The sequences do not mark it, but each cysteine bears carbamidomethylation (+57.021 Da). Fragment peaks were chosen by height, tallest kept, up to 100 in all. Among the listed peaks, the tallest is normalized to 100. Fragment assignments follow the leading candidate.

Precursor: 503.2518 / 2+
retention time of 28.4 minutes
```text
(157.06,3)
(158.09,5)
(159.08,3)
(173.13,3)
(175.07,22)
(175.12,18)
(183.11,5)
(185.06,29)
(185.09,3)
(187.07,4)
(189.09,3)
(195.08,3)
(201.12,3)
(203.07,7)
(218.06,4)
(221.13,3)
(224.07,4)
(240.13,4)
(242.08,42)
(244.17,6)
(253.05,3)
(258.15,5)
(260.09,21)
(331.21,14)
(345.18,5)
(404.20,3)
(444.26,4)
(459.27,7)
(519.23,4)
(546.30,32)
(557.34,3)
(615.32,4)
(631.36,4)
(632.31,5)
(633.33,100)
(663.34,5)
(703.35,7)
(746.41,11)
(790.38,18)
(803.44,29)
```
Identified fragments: 633.33 is y6, 242.08 is b3-H2O, 546.30 is y5, 185.06 is b2-H2O, 803.44 is y8, 175.07 is a2, 260.09 is b3, 175.12 is y1, 331.21 is y3, 746.41 is y7, 459.27 is y4, 203.07 is b2, 258.15 is int SGL, 183.11 is int LS-H2O, 345.18 is int SGLS, 158.09 is y1-NH3, 615.32 is y6-H2O, 240.13 is int SGL-H2O, 201.12 is int LS, 173.13 is int LS-CO
Match: DSGLSSQGVR (confidence 0.99)
Modified residues: none
Monoisotopic mass: 1004.4887 Da
Precursor mass error: +0.4 ppm
Share of listed intensity explained: 80%
Cleavages seen: 7 of 9
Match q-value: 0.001
Precursor neutral mass: 1004.489 Da

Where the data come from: Protease for the digest: trypsin. Mass spectrometer: Q Exactive.